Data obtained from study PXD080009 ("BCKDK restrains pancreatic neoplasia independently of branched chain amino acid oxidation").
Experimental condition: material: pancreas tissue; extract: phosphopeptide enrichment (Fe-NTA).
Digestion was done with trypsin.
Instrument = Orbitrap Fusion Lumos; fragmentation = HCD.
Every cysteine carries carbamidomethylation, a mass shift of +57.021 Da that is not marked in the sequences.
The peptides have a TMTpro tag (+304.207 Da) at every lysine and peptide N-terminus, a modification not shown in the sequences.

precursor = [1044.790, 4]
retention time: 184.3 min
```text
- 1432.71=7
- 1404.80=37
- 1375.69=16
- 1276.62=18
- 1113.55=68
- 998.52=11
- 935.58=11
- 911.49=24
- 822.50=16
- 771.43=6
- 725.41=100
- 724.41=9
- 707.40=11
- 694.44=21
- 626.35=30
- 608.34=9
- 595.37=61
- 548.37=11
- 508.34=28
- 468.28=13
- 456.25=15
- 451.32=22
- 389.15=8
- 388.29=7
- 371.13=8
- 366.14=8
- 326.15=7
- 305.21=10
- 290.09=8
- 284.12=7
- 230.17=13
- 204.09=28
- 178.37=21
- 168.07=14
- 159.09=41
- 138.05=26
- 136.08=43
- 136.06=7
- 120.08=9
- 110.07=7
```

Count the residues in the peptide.
A total of 33 residues.

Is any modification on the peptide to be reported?
Modifications to report: none.

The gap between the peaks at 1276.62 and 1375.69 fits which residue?
Gap: 99.07 | Match: valine (V) | Residue mass: 99.07

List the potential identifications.
YGTVWSDYVGGTQGDLEEIFLHPGESVIQVSGK
How sure: 99%
Other candidates: none

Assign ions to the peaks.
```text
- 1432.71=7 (b10)
- 1404.80=37 (y11)
- 1375.69=16 (b9)
- 1276.62=18 (b8)
- 1113.55=68 (b7)
- 998.52=11 (b6)
- 935.58=11 (y6)
- 911.49=24 (b5)
- 822.50=16 (y5)
- 771.43=6 (y12++)
- 725.41=100 (b4)
- 724.41=9 (unassigned)
- 707.40=11 (b4-H2O)
- 694.44=21 (y4)
- 626.35=30 (b3)
- 608.34=9 (b3-H2O)
- 595.37=61 (y3)
- 548.37=11 (unassigned)
- 508.34=28 (y2)
- 468.28=13 (b1)
- 456.25=15 (unassigned)
- 451.32=22 (y1)
- 389.15=8 (WSD internal)
- 388.29=7 (unassigned)
- 371.13=8 (WSD-H2O internal)
- 366.14=8 (unassigned)
- 326.15=7 (unassigned)
- 305.21=10 (cleaved tag)
- 290.09=8 (unassigned)
- 284.12=7 (PGE internal)
- 230.17=13 (unassigned)
- 204.09=28 (unassigned)
- 178.37=21 (unassigned)
- 168.07=14 (unassigned)
- 159.09=41 (W immonium)
- 138.05=26 (unassigned)
- 136.08=43 (Y immonium)
- 136.06=7 (unassigned)
- 120.08=9 (F immonium)
- 110.07=7 (H immonium)
```

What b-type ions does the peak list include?
b1, b3, b4, b5, b6, b7, b8, b9 and b10.